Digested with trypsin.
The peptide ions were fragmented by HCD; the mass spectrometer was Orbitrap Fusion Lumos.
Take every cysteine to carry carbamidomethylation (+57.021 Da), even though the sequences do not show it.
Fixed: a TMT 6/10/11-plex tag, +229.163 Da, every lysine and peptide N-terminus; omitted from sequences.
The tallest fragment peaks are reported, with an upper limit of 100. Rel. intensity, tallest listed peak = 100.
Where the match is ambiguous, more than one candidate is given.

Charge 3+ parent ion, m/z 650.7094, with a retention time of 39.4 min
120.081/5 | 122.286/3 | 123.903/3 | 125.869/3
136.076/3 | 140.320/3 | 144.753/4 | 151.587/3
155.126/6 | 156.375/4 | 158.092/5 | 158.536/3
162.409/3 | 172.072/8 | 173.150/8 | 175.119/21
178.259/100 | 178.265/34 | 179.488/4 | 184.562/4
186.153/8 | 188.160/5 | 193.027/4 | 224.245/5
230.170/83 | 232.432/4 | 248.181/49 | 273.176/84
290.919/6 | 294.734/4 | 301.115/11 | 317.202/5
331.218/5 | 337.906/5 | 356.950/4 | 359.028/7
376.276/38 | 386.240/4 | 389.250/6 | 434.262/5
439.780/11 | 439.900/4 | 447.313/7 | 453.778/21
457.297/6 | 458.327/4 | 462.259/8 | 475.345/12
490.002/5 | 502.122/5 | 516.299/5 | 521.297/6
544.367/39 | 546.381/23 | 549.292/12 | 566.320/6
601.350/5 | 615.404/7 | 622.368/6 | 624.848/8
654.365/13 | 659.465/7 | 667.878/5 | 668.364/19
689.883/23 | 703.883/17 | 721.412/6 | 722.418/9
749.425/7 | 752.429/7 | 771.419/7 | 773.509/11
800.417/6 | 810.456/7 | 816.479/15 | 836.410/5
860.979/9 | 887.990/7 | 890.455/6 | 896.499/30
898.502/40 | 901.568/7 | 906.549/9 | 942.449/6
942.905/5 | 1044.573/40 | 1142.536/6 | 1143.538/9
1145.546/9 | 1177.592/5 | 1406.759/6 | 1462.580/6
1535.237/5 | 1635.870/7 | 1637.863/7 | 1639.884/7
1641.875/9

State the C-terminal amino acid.
K = lysine.

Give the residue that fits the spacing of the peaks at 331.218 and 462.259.
The separation is 131.041, consistent with methionine (M) at residue mass 131.040.

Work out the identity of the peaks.
- whole tag, 230.17
- b1, 331.22
- y1, 376.28
- a2, 434.26
- y2, 447.31
- b4^2, 453.78
- b2, 462.26
- a3, 521.30
- y3, 544.37
- b3, 549.29
- y4, 615.40
- b8^2, 624.85
- b9^2, 668.36
- b10^2, 703.88
- y12^2, 810.46
- y7, 816.48
- b4, 906.55
- y9, 1044.57
- b10, 1406.76

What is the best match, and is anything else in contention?
TMSKPMGGSAPAK
Conf.: high

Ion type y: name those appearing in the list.
y1, y2, y3, y4, y7, y9 and y12.

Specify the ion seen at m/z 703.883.
m/z 703.883 is assigned as b10^2, that is, the first 10 residues (TMSKPMGGSA), charge 2+.